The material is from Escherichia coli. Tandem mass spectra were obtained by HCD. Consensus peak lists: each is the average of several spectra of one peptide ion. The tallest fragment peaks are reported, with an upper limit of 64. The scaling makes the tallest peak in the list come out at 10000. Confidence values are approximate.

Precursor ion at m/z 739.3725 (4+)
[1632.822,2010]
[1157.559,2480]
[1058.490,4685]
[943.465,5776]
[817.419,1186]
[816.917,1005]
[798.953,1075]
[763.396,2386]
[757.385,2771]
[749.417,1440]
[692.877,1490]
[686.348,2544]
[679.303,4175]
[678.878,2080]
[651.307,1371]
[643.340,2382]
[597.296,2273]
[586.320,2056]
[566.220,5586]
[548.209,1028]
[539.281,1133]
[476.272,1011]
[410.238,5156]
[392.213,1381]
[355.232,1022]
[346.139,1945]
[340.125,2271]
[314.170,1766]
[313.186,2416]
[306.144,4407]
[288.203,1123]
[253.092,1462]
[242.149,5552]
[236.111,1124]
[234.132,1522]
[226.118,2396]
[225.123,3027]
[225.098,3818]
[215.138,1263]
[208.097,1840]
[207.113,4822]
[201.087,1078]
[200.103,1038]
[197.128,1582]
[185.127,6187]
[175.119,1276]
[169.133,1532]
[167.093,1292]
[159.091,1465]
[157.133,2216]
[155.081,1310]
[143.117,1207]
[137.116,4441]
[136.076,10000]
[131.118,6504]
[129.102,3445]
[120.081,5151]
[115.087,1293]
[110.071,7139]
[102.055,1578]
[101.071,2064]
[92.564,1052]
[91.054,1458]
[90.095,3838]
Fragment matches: imm. Y (136.076); imm. H (110.071); b2 (242.149); imm. F (120.081); int(AYA) (306.144); b2-NH3 (225.123); b3 (313.186); b6-NH3 (643.340); int(SHD) (340.125); imm. Q (101.071); imm. E (102.055); imm. W (159.091); y1 (175.119)
Best match: LQAYALPKSHDIPQN[+0.9840]K[+0.9840]VDWAFEPQ[+0.9840]R (very low); else LQAYALPKSHDIPQ[+0.9840]N[+0.9840]K[+0.9840]VDWAFEPQR (very low); else LQAYALPKSHDIPQ[+0.9840]NK[+0.9840]VDWAFEPQ[+0.9840]R (very low)
Same sequence; the site is what is uncertain.